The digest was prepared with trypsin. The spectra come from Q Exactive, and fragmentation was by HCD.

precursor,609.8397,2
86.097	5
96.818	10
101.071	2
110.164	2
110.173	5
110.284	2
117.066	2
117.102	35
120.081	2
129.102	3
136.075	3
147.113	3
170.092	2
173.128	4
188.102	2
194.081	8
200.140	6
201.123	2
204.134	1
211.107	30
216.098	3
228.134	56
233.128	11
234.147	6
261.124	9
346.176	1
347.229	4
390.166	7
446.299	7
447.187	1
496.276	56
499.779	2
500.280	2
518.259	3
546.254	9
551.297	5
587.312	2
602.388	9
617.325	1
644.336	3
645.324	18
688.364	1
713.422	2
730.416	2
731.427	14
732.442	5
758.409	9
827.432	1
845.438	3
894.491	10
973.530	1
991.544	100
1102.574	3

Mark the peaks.
86.10 is L/I immonium; 101.07 is Q immonium; 129.10 is y1-H2O; 136.08 is Y immonium; 147.11 is y1; 173.13 is int(IS-CO); 200.14 is a2; 201.12 is int(IS); 211.11 is b2-NH3; 228.13 is b2; 233.13 is int(PY-CO); 234.15 is y2; 261.12 is int(PY); 347.23 is y3; 390.17 is int(PYE); 446.30 is y4; 447.19 is int(PYEG); 496.28 is y9++; 546.25 is int(PYEGV); 551.30 is y10-H2O++; 602.39 is y6; 645.32 is int(PYEGVV); 713.42 is y7-H2O; 731.43 is y7; 894.49 is y8; 973.53 is y9-H2O; 991.54 is y9; 1102.57 is y10-NH3

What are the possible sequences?
VQPYEGVVISK (0.99)